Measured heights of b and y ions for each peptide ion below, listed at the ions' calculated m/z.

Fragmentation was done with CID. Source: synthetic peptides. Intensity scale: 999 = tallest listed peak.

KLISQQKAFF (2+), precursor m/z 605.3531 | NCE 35
242.186|30 "b2",
313.155|192 "y2",
355.270|116 "b3",
384.192|11 "y3",
413.761|10 "b7^2",
428.222|1 "y7^2",
442.302|35 "b4",
449.279|110 "b8^2",
484.764|7 "y8^2",
512.287|73 "y4",
522.814|999 "b9^2",
541.306|3 "y9^2",
570.361|61 "b5",
640.345|48 "y5",
698.420|87 "b6",
768.404|26 "y6",
826.515|204 "b7",
855.436|246 "y7",
897.552|219 "b8",
968.520|177 "y8",
1044.620|21 "b9",
1081.604|131 "y9"

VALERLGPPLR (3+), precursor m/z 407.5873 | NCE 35
171.113|183 "b2",
175.119|7 "y1",
241.658|41 "y4^2",
270.169|9 "y5^2",
284.197|18 "b3",
285.174|7 "b5^2",
288.203|3 "y2",
326.711|2 "y6^2",
341.716|6 "b6^2",
370.227|53 "b7^2",
385.256|32 "y3",
413.239|1 "b4",
418.753|5 "b8^2",
469.283|161 "y8^2",
482.309|52 "y4",
523.821|3 "b10^2",
525.825|999 "y9^2",
539.330|19 "y5",
561.343|491 "y10^2",
569.341|8 "b5",
652.414|4 "y6",
682.425|5 "b6",
739.446|14 "b7"

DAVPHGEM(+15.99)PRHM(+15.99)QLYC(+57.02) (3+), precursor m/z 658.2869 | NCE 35
187.071|7 "b2",
286.140|33 "b3",
289.140|1 "b6^2",
342.112|63 "y2",
383.193|2 "b4",
427.179|1 "b8^2",
434.178|2 "y6^2",
455.196|9 "y3",
520.251|9 "b5",
560.755|9 "y8^2",
577.273|10 "b6",
583.254|9 "y4",
622.285|30 "b11^2",
634.273|10 "y9^2",
695.803|22 "b12^2",
698.794|6 "y10^2",
706.315|13 "b7",
727.305|72 "y11^2",
730.290|7 "y5",
759.832|31 "b13^2",
795.834|56 "y12^2",
816.375|213 "b14^2",
844.361|999 "y13^2",
853.351|5 "b8",
867.349|20 "y6",
893.895|14 "y14^2",
897.906|394 "b15^2",
950.404|1 "b9",
1106.505|1 "b10",
1120.503|2 "y8",
1243.564|1 "b11",
1267.538|2 "y9",
1390.599|1 "b12",
1396.581|1 "y10",
1453.602|3 "y11"

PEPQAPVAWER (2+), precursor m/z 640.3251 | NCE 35
227.103|32 "b2",
304.162|7 "y2",
324.155|3 "b3",
330.677|1 "y5^2",
379.203|1 "y6^2",
414.722|1 "y7^2",
452.214|7 "b4",
478.751|1 "y8^2",
490.241|6 "y3",
523.251|36 "b5",
527.277|999 "y9^2",
561.278|8 "y4",
591.799|6 "y10^2",
620.304|1 "b6",
660.346|2 "y5",
719.372|3 "b7",
757.399|98 "y6",
790.409|3 "b8",
828.436|54 "y7",
956.495|7 "y8",
976.489|4 "b9",
1053.548|165 "y9",
1105.531|5 "b10",
1182.590|1 "y10"

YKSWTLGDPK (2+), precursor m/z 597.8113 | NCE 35
244.166|462 "y2",
265.153|1 "y5^2",
292.166|68 "b2",
359.193|4 "y3",
379.198|15 "b3",
390.208|1 "b6^2",
416.214|16 "y4",
452.232|1 "y8^2",
476.232|1 "b8^2",
516.280|14 "y9^2",
524.759|2 "b9^2",
529.298|8 "y5",
565.277|20 "b4",
630.346|24 "y6",
666.325|8 "b5",
779.409|18 "b6",
816.425|39 "y7",
836.430|10 "b7",
903.457|253 "y8",
951.457|999 "b8",
1031.552|1 "y9",
1048.510|9 "b9"

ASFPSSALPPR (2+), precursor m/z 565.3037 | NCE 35
159.076|2 "b2",
175.119|63 "y1",
272.172|27 "y2",
277.176|4 "y5^2",
306.145|25 "b3",
364.208|11 "y7^2",
369.224|999 "y3",
403.198|62 "b4",
412.735|744 "y8^2",
482.309|165 "y4",
486.269|656 "y9^2",
490.230|31 "b5",
529.785|85 "y10^2",
553.346|120 "y5",
577.262|28 "b6",
640.378|61 "y6",
648.299|88 "b7",
727.410|48 "y7",
761.383|544 "b8",
824.462|553 "y8",
858.436|23 "b9",
955.488|39 "b10",
971.531|30 "y9",
1058.563|3 "y10"

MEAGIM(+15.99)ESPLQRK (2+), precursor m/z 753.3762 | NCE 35
261.090|70 "b2",
303.214|107 "y2",
332.127|67 "b3",
364.724|24 "y6^2",
389.149|105 "b4",
429.246|20 "y7^2",
431.272|90 "y3",
502.233|174 "b5",
502.763|174 "y8^2",
544.357|52 "y4",
559.305|77 "y9^2",
587.816|292 "y10^2",
623.335|999 "y11^2",
641.409|411 "y5",
649.268|46 "b6",
680.323|167 "b12^2",
687.856|49 "y12^2",
728.441|521 "y6",
778.311|90 "b7",
857.484|238 "y7",
865.343|65 "b8",
1004.519|403 "y8",
1075.480|37 "b10",
1117.603|30 "y9",
1174.625|59 "y10",
1203.538|24 "b11",
1245.662|81 "y11",
1359.640|30 "b12"

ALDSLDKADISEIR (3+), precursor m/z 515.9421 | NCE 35
175.119|4 "y1",
185.128|70 "b2",
209.126|1 "y3^2",
252.642|26 "y4^2",
288.203|31 "y2",
300.155|40 "b3",
309.184|38 "y5^2",
366.698|4 "y6^2",
372.200|2 "b7^2",
387.187|24 "b4",
402.217|8 "y7^2",
407.719|9 "b8^2",
417.246|65 "y3",
465.232|101 "b9^2",
466.264|17 "y8^2",
500.271|33 "b5",
504.278|310 "y4",
521.774|9 "b10^2",
523.777|56 "y9^2",
565.290|57 "b11^2",
580.320|39 "y10^2",
615.298|16 "b6",
617.362|36 "y5",
623.836|143 "y11^2",
629.812|8 "b12^2",
681.349|999 "y12^2",
686.354|5 "b13^2",
732.389|22 "y6",
737.891|15 "y13^2",
743.393|10 "b7",
803.426|10 "y7",
814.430|17 "b8",
929.457|88 "b9",
931.521|8 "y8",
1042.542|10 "b10",
1129.573|1 "b11",
1258.616|1 "b12"

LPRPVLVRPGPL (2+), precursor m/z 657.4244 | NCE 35
211.144|5 "b2",
229.155|113 "y2",
286.176|33 "y3",
367.245|153 "b3",
383.229|151 "y4",
388.263|1 "b7^2",
464.298|3 "b4",
466.314|241 "b8^2",
474.305|54 "y9^2",
514.840|11 "b9^2",
539.330|39 "y5",
552.356|428 "y10^2",
563.366|30 "b5",
591.877|232 "b11^2",
600.882|989 "y11^2",
638.398|75 "y6",
676.450|56 "b6",
751.482|67 "y7",
775.519|116 "b7",
850.551|30 "y8",
931.620|51 "b8",
947.604|999 "y9",
1085.694|5 "b10",
1103.705|2 "y10",
1182.747|11 "b11",
1200.758|2 "y11"

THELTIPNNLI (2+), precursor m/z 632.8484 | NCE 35
239.114|8 "b2",
245.186|30 "y2",
348.190|3 "b6^2",
359.229|8 "y3",
368.156|7 "b3",
396.716|3 "b7^2",
473.272|12 "y4",
481.241|31 "b4",
510.759|86 "b9^2",
567.301|512 "b10^2",
570.325|999 "y5",
582.288|67 "b5",
582.325|67 "y10^2",
683.409|46 "y6",
695.372|765 "b6",
784.456|19 "y7",
792.425|10 "b7",
897.540|2 "y8",
906.468|18 "b8",
1020.511|75 "b9",
1026.583|2 "y9",
1133.595|12 "b10",
1163.642|1 "y10"

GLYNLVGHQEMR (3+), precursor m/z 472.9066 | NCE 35
153.583|1 "y2^2",
171.113|43 "b2",
175.119|5 "y1",
218.105|1 "y3^2",
282.134|1 "y4^2",
306.159|10 "y2",
334.176|17 "b3",
350.663|18 "y5^2",
379.174|170 "y6^2",
427.730|5 "b8^2",
428.708|147 "y7^2",
435.202|9 "y3",
448.219|15 "b4",
485.250|31 "y8^2",
491.759|1 "b9^2",
542.272|99 "y9^2",
556.280|6 "b10^2",
561.303|26 "b5",
563.261|5 "y4",
621.800|4 "b11^2",
623.803|999 "y10^2",
660.372|32 "b6",
680.346|1 "y11^2",
700.320|5 "y5",
717.393|4 "b7",
757.341|4 "y6",
854.452|1 "b8",
856.409|1 "y7",
969.493|1 "y8",
1111.553|1 "b10"